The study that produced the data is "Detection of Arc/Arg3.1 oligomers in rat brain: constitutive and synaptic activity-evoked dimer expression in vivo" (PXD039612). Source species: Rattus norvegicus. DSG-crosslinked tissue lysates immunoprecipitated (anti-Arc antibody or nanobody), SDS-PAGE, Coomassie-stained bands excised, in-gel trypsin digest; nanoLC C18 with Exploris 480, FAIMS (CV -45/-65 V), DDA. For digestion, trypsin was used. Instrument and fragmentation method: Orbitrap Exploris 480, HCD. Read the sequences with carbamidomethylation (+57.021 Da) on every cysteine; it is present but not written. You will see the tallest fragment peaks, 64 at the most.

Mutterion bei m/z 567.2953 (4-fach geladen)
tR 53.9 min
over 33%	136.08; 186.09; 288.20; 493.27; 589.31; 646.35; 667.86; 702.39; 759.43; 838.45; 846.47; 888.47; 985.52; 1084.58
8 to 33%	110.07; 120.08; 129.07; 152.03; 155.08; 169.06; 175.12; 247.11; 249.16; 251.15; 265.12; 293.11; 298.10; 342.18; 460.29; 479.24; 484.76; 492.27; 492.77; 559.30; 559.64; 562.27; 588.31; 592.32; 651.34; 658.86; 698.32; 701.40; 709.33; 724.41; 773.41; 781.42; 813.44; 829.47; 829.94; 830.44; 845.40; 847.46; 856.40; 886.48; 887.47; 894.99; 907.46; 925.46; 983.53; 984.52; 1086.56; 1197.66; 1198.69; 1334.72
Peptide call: GQEYINNIHLTHSLGESVVR (confident)
Modifications: none; Molecular formula: C98H156N30O32; Theoretical neutral mass: 2265.1502 Da; Intensity explained: 46%; Cleavages seen: 14 of 19; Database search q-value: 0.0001; Neutral mass: 2265.152 Da
Annotated peaks:
110.07	imm(H)
136.08	imm(Y)
169.06	b2-NH3
175.12	y1
186.09	b2
265.12	internal EY-CO
293.11	internal EY
298.10	b3-NH3
342.18	internal INN
460.29	y4
479.24	internal NNIH
492.27	y9^2
559.30	y15^3
559.64	y15^3 M+1
646.35	y6
658.86	y12-H2O^2
667.86	y12^2
724.41	y13^2
759.43	y7
781.42	y14^2
829.94	y15-NH3^2
838.45	y15^2
846.47	y8
886.48	y16-NH3^2
894.99	y16^2
983.53	y9
1084.58	y10
1197.66	y11
1334.72	y12